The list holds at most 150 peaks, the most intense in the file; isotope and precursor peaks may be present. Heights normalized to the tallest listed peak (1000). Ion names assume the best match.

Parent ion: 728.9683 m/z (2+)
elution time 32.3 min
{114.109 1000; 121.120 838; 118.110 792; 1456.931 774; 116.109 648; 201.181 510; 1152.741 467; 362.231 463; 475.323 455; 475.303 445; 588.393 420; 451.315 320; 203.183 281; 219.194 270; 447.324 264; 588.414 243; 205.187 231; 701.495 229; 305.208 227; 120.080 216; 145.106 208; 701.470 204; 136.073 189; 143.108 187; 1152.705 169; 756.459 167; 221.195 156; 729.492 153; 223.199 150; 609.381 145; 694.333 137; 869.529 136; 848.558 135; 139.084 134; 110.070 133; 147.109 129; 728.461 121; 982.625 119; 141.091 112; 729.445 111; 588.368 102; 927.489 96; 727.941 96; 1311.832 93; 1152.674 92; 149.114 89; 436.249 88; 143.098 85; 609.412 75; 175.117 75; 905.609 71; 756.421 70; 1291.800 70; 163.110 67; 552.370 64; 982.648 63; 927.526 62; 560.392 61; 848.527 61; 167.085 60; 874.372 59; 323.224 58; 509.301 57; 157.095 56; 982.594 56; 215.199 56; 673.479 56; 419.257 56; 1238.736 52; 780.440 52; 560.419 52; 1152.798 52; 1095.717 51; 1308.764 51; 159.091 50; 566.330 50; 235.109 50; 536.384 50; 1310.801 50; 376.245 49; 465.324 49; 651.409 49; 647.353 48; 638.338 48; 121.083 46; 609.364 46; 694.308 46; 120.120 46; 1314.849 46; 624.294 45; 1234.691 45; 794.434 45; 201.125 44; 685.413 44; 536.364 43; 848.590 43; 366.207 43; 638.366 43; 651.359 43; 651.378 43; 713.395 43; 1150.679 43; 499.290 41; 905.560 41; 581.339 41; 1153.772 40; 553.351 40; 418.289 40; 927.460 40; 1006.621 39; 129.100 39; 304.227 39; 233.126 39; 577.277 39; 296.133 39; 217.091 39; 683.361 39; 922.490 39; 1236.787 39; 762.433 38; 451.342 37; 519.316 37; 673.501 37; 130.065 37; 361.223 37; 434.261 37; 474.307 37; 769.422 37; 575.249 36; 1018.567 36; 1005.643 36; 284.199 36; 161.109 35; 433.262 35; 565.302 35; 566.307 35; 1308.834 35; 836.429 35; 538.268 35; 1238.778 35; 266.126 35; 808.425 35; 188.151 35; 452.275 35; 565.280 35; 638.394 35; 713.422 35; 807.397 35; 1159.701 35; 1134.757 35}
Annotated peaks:
ion	m/z
reporter ion	114.109
reporter ion	116.109
reporter ion	118.110
reporter ion	120.120
reporter ion	121.120
b1	362.231
a2	447.324
y1	451.315
b2	475.323
y2	552.370
a3	560.419
b3	588.393
y3	609.381
b4	701.495
y4	756.459
b5	848.558
y5	869.529
b6	905.560
y6	982.625
b7	1006.621
y7	1095.717
precursor	1456.931
Call: [iTRAQ8plex]-GILLFGTK[iTRAQ8plex] (secure)
Molecular formula: C55[13C]14H117N15[15N]2O16
Calculated monoisotopic mass: 1455.9275 Da
Precursor mass error: -3.7 ppm
Explained intensity: 41%
Bonds covered: 7 of 7
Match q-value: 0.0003
Species: Felis catus
Precursor neutral mass: 1455.922 Da
Residues the ladder does not order: none

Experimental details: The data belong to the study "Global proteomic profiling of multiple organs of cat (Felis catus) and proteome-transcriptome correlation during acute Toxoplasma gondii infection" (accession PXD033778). Sample from Felis catus. Proteolysis: trypsin. Spectrometer: TripleTOF 5600.